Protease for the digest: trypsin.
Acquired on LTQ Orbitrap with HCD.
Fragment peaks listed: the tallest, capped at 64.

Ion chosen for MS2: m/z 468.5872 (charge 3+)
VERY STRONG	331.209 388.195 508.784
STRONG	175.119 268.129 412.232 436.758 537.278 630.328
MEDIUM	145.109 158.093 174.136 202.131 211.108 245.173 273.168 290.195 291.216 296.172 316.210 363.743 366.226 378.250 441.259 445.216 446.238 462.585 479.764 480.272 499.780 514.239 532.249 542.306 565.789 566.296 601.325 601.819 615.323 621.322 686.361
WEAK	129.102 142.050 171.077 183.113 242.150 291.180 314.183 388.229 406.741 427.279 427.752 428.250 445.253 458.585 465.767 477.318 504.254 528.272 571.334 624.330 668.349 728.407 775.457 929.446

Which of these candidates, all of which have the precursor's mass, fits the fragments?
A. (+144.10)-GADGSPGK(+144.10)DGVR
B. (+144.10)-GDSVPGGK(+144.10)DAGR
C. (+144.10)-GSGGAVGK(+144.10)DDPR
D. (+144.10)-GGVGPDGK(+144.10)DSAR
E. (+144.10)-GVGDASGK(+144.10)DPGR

Best fit: A

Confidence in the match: 99%
Peak annotations: 388.195 (b3+), 508.784 (y9++), 331.209 (y3+), 436.758 (y7++), 537.278 (b9++), 175.119 (y1+), 462.585 (parent-H2O+++), 202.131 (b1+), 499.780 (y9-H2O++), 542.306 (int PGK(+144.10)D), 174.136 (a1+), 273.168 (b2+), 445.216 (b4+), 532.249 (b5+), 514.239 (b5-H2O+), 158.093 (y1-NH3+), 145.109 (cleaved tag), 566.296 (y10++), 480.272 (y8++), 565.789 (b10++), 615.323 (b11++), 446.238 (y4+), 479.764 (b8++), 601.819 (y11++), 245.173 (a2+), 388.229 (y6++), 504.254 (a5+), 314.183 (y3-NH3+), 445.253 (int GK(+144.10)D), 775.457 (y6+), 528.272 (b9-H2O++), 427.279 (int PGK(+144.10)), 427.752 (y7-H2O++)